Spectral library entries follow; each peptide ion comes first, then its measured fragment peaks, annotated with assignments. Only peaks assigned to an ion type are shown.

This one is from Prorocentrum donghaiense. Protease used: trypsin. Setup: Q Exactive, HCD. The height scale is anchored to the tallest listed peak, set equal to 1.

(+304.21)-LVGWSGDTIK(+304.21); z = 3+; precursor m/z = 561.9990
129.102|0.067 [internal VG-28]
145.060|0.072 [internal SG]
157.097|0.032 [internal VG]
159.092|0.687 [imm. W]
216.112|0.123 [internal GW-28]
217.082|0.037 [internal DT]
244.107|0.078 [internal GW]
274.102|0.034 [internal GDT]
305.208|0.241 [whole tag]
361.134|0.038 [internal SGDT]
390.297|0.135 [a1]
418.293|0.692 [b1]
451.314|1.000 [y1]
489.365|0.078 [a2]
517.361|0.340 [b2]
564.399|0.266 [y2]
574.384|0.396 [b3]
665.442|0.100 [y3]
732.466|0.092 [a4]
760.461|0.107 [b4]
847.491|0.035 [b5]
1019.539|0.092 [b7]
1102.578|0.082 [b8-18]
How sure: 0.99

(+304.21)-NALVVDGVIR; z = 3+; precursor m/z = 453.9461
112.087|0.030 [imm. R-17]
158.093|0.073 [y1-17]
175.119|0.367 [y1]
271.176|0.221 [y2-17]
272.124|0.148 [internal VDG]
288.200|0.065 [y2]
305.210|0.036 [whole tag]
371.190|0.041 [internal VVDG]
419.252|0.924 [b1]
444.292|0.605 [y4]
462.294|0.280 [a2]
490.289|1.000 [b2]
559.317|0.346 [y5]
575.378|0.085 [a3]
603.374|0.410 [b3]
658.386|0.380 [y6]
702.437|0.119 [b4]
757.453|0.252 [y7]
How sure: 0.99